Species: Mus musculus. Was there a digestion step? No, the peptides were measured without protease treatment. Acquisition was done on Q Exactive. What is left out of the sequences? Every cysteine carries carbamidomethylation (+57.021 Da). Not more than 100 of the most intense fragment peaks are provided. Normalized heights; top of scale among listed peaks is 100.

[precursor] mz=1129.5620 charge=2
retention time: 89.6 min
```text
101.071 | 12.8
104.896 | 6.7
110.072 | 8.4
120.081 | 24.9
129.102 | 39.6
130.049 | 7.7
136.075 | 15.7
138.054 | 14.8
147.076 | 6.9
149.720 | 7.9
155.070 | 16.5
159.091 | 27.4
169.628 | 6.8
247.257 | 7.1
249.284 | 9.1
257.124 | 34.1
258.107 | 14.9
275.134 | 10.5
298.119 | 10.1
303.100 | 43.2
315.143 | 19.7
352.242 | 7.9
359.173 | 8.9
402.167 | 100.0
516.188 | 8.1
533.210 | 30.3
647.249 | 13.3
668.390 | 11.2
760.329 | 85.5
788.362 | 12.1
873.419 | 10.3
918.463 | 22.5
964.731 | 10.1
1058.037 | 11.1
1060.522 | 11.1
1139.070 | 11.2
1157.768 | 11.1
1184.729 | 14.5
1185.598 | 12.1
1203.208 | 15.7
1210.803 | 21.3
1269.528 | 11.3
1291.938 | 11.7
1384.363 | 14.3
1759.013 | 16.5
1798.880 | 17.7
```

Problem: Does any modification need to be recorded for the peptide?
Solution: Yes, report acetylation on the N-terminus.

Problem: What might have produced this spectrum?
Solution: (+42.01)-MEVMNLIEQPIKVTEWQQ (99%)

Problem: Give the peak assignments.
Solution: 101.071: imm(Q), 130.049: y1-NH3, 147.076: y1, 159.091: imm(W), 257.124: y2-H2O, 258.107: y2-NH3, 275.134: y2, 303.100: b2, 315.143: int. WQ, 359.173: int. MNL, 402.167: b3, 533.210: b4, 647.249: b5, 760.329: b6, 873.419: b7, 918.463: y7

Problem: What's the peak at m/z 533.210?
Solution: m/z 533.210 is assigned as b4, that is, the first 4 residues (MEVM), charge 1+.

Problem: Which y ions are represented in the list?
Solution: y1, y2 and y7.

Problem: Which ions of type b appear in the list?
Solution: b2, b3, b4, b5, b6 and b7.

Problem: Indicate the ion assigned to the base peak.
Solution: The annotation at m/z 402.167 is b3, which stands for the first 3 residues (MEV), charge 1+.